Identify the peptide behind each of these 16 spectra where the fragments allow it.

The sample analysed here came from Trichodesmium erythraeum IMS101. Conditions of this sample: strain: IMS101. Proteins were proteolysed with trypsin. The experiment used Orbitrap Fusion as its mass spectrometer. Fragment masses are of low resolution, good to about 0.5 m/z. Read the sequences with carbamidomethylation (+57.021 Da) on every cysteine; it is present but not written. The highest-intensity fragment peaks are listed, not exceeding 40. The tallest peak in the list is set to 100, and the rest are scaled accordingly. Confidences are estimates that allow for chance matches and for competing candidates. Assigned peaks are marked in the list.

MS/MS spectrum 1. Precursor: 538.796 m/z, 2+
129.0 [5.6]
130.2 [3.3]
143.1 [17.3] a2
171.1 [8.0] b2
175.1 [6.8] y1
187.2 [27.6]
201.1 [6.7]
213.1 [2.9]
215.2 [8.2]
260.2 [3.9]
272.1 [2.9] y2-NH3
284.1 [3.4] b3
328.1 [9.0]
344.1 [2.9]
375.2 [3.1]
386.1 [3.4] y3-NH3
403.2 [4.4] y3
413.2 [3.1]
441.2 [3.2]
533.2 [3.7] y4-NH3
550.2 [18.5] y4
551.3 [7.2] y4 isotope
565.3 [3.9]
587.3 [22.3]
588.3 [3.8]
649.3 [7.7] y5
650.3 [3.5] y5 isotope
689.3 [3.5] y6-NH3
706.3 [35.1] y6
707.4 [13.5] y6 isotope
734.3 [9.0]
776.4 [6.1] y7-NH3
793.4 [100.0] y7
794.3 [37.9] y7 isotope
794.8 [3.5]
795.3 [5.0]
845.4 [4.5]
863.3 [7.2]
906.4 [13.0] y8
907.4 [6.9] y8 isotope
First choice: GLISGVFNNR
Est. probability: 99%
Formula: C47H77N15O14; Matched intensity: 69%

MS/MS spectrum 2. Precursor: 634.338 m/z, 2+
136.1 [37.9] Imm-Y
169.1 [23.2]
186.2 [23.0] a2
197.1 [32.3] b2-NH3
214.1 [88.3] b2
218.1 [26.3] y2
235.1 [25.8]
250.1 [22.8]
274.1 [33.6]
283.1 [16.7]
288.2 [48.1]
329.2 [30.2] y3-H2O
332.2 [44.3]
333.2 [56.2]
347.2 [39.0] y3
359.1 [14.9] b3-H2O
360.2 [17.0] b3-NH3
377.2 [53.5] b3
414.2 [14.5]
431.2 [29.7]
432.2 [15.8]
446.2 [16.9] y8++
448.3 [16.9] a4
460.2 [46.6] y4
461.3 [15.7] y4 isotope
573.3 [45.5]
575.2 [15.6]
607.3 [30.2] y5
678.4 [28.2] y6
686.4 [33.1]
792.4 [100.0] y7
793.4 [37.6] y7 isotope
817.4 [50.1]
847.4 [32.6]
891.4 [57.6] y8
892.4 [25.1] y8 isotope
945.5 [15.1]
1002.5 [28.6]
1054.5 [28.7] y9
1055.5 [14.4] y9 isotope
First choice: VNYVNAFIEAK
Est. probability: 99%
Formula: C59H90N14O17; Matched intensity: 59%

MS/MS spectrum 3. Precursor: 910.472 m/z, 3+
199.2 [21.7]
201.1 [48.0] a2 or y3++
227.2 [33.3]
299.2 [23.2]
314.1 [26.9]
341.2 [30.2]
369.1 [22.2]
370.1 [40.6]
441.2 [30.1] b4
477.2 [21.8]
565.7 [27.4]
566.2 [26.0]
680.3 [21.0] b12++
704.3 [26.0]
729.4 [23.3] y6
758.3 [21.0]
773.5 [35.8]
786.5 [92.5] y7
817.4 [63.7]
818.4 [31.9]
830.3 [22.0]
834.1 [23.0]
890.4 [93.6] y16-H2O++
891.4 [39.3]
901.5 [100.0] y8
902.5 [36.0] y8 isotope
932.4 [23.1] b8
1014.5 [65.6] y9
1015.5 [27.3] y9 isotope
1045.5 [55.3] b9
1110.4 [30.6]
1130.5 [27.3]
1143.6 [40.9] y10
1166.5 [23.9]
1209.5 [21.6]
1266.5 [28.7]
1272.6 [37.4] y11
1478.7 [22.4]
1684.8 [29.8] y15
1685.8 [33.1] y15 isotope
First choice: DLPDKPEHIPTDVEELDGQVTLLR
Est. probability: 90%
Formula: C119H193N31O42; Matched intensity: 52%

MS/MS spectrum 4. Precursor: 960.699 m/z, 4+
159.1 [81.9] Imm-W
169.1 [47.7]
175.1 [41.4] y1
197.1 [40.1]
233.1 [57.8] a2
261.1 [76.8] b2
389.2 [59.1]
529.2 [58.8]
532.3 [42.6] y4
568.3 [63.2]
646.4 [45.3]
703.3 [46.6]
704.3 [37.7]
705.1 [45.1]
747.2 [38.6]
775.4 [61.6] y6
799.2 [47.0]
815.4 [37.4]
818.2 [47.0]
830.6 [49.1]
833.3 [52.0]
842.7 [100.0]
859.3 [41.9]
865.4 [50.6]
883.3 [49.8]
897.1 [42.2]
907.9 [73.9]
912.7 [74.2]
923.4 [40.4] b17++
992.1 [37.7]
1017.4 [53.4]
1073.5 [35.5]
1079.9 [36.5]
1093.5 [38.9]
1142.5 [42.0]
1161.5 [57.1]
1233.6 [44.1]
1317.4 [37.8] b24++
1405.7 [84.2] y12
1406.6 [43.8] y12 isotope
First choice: LM[+15.9949]DYGFHAPTVSWPVAGTIM[+15.9949]VEPTESESKDELDR
Est. probability: 60%

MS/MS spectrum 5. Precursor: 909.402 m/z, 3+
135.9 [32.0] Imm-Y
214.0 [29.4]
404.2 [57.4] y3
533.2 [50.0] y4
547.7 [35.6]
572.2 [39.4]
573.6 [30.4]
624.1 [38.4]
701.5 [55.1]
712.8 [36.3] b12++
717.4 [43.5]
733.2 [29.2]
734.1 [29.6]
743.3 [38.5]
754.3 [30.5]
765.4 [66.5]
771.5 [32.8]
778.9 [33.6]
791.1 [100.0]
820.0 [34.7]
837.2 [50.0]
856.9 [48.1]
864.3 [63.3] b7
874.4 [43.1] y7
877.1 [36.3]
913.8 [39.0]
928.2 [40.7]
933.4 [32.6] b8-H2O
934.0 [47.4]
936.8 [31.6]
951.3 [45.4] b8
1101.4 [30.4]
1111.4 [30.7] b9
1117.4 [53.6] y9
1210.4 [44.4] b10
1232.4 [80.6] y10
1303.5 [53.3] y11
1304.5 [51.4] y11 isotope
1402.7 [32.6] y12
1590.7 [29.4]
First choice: YSNSHQFSCVNVADENNVQEWAK
Est. probability: 99%
Formula: C116H168N34O41S; Matched intensity: 41%

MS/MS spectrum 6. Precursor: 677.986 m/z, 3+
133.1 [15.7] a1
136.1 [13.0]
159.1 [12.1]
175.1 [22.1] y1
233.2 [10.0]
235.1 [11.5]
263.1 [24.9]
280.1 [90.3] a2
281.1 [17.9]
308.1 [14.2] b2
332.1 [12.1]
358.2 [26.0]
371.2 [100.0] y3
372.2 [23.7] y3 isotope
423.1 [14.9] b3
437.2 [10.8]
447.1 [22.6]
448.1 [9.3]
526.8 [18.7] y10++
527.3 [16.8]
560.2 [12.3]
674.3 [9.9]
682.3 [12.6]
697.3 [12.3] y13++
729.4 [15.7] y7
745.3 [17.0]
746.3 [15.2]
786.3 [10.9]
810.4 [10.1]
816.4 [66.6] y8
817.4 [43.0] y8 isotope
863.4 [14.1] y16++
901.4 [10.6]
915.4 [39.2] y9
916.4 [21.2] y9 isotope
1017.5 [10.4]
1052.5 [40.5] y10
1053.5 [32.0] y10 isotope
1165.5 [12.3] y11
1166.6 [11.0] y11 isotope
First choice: CFDSEDIIHVSGSVDPVR
Est. probability: 99%
Formula: C86H134N24O31S; Matched intensity: 67%

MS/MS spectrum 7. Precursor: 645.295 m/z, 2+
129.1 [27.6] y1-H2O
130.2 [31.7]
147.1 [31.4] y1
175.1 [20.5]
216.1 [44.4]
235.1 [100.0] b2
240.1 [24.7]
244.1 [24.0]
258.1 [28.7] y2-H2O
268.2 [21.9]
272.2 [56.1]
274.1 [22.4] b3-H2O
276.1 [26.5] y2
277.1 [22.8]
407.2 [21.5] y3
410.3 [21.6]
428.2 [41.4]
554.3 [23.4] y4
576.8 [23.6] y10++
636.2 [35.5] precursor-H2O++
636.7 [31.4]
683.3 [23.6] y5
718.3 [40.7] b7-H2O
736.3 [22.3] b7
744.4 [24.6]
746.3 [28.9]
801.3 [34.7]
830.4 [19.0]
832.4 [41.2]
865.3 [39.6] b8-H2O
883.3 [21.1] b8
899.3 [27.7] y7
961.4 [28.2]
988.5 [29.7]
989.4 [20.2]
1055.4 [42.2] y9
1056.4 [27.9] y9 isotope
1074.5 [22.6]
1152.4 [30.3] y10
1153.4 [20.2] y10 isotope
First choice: HPGVTDEFMEK
Est. probability: 99%
Formula: C56H84N14O19S; Matched intensity: 52%

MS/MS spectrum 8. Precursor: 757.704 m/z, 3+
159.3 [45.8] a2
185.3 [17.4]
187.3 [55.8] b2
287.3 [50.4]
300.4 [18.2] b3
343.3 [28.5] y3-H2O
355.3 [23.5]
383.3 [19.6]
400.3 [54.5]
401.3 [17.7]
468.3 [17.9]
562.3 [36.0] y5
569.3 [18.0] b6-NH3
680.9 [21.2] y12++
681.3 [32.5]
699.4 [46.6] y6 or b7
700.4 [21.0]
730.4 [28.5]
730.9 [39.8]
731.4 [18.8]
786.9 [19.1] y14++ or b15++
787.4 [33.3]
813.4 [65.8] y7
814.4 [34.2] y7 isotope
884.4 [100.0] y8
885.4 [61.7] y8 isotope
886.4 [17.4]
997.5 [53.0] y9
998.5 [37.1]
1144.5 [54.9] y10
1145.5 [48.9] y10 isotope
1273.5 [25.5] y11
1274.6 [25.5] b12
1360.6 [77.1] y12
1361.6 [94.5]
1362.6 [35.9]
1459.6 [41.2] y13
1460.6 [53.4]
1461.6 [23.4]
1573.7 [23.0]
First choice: DALGNDIIVSEFLANHNSGER
Est. probability: 99%
Formula: C96H151N29O35; Matched intensity: 57%

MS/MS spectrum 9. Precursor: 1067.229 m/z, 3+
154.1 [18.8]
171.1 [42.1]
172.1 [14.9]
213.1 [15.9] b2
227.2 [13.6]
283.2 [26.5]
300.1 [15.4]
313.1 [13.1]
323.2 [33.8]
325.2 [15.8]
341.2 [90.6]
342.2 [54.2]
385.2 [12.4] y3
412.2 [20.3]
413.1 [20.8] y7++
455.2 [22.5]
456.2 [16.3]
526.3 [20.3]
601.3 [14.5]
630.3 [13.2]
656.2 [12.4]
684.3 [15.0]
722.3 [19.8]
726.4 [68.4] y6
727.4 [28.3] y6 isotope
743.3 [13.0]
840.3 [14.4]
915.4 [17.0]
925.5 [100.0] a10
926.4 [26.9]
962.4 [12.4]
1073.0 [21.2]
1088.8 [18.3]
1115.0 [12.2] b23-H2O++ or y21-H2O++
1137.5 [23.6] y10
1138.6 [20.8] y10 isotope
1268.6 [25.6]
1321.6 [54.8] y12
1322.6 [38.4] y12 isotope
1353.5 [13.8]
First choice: VLLPDSGLTGDGFPNLPGQPSPSQVPPFLPR
Est. probability: 60%

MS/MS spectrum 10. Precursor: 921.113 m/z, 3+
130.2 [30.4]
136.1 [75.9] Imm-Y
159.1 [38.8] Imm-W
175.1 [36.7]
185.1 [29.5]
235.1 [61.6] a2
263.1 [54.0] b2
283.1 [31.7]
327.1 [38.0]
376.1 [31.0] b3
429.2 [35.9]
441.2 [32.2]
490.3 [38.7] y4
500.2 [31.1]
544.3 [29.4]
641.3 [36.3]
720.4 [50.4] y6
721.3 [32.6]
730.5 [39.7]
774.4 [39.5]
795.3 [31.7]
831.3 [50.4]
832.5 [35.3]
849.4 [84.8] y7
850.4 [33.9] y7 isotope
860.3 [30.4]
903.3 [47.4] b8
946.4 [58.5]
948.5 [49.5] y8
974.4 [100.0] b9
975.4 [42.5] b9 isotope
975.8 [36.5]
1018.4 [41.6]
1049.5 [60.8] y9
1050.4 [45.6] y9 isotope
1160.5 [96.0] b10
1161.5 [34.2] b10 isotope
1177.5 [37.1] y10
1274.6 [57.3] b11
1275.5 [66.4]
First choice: DFLVGHYAAWNYFQTVETETNKK
Est. probability: 99%
Formula: C128H181N31O38; Matched intensity: 57%

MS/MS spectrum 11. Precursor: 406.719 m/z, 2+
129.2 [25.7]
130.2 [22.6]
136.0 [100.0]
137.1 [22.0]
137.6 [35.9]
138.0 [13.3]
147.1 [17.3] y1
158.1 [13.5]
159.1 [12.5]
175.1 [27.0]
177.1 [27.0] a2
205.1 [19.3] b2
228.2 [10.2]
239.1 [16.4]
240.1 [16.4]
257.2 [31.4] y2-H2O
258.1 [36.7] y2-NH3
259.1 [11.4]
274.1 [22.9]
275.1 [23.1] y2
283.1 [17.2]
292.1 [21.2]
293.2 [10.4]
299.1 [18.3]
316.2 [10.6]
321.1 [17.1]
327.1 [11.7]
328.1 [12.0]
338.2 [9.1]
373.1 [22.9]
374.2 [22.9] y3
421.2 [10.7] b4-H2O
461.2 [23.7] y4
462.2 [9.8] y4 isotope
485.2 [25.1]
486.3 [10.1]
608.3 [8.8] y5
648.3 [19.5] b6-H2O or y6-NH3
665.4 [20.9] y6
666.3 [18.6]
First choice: FGFSVQK
Est. probability: 99%
Formula: C39H57N9O10; Matched intensity: 33%

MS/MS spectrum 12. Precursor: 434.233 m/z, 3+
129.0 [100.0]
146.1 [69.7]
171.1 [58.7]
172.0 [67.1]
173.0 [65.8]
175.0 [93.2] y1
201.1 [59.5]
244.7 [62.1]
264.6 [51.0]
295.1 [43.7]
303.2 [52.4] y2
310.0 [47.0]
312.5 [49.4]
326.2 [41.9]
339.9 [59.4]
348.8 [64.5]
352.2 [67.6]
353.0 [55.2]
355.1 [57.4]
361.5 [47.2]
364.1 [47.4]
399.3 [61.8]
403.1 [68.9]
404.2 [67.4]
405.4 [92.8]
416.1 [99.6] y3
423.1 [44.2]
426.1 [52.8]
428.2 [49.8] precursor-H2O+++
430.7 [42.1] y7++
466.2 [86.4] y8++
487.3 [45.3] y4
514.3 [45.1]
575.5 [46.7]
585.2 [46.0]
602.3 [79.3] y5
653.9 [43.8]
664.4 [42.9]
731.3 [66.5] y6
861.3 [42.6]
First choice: QQIAEEDAIKR
Est. probability: 99%
Formula: C54H93N17O20; Matched intensity: 26%

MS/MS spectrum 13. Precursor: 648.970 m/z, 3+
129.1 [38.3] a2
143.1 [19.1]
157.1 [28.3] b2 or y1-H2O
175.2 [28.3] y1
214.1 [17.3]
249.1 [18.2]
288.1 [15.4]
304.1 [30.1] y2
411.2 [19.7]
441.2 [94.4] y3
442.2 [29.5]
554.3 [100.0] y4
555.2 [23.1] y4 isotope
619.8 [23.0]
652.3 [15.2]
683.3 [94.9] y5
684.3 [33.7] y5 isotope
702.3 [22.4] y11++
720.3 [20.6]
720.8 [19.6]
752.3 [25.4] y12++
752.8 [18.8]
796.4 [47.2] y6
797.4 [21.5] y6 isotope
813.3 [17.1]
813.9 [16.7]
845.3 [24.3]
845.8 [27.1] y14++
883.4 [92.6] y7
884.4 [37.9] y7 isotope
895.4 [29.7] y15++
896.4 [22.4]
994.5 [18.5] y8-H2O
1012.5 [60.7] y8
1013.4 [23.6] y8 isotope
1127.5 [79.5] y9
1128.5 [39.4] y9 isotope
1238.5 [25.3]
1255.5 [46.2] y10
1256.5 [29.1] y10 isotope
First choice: VGVGETM[+15.9949]QDESLELHER
Est. probability: 99%
Formula: C79H129N23O32S; Matched intensity: 77%

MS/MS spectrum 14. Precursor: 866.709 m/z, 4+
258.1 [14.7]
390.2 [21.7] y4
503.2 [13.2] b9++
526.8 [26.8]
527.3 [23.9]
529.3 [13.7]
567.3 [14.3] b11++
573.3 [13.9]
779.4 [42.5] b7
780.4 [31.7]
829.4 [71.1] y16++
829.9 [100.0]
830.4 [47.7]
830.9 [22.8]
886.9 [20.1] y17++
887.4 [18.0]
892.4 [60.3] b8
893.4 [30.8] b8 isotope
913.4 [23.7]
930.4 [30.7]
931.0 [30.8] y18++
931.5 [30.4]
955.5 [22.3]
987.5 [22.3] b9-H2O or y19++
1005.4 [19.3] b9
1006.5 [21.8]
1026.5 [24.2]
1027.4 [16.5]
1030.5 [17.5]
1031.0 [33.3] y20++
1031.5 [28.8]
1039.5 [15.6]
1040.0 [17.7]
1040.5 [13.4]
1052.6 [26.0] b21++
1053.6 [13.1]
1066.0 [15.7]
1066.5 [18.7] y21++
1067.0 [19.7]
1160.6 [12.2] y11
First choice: NLHTQNAILAGEAASLSDPLSAEGIRPSIFSGVK
Est. probability: 90%
Formula: C151H247N43O50; Matched intensity: 41%

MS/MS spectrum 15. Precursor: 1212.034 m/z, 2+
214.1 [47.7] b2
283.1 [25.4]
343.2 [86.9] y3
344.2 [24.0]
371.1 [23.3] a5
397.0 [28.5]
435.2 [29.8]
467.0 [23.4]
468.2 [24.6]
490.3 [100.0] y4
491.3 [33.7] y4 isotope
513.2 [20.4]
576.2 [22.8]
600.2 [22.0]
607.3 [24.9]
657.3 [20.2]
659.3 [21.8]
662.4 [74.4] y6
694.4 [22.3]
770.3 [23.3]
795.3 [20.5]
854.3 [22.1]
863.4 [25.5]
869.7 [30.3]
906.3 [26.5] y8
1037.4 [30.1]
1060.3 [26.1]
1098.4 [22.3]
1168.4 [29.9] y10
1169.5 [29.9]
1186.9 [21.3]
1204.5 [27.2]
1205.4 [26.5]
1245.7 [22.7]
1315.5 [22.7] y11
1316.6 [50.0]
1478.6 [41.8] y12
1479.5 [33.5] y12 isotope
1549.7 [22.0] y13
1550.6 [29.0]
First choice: NVGAGM[+15.9949]TGGIAYFFDEDGDFPAR
Est. probability: 90%
Formula: C107H151N27O36S; Matched intensity: 43%

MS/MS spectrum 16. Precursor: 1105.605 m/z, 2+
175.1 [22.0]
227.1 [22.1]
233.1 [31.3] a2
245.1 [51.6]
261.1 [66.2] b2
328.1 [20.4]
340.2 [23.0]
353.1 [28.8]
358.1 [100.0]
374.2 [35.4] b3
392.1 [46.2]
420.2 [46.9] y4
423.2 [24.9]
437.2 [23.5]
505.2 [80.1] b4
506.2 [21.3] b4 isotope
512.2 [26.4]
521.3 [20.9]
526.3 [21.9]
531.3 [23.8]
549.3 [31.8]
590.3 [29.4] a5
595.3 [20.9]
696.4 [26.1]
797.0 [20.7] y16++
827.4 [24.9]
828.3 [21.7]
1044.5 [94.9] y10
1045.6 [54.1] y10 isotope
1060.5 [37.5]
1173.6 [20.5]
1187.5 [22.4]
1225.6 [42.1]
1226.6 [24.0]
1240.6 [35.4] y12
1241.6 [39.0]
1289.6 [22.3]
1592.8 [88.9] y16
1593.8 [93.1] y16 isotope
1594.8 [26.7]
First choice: LM[+15.9949]LMIPGPTPVPETALLAMAK
Est. probability: 65%
Other contenders: LMLM[+15.9949]IPGPTPVPETALLAMAK (prob. 25%)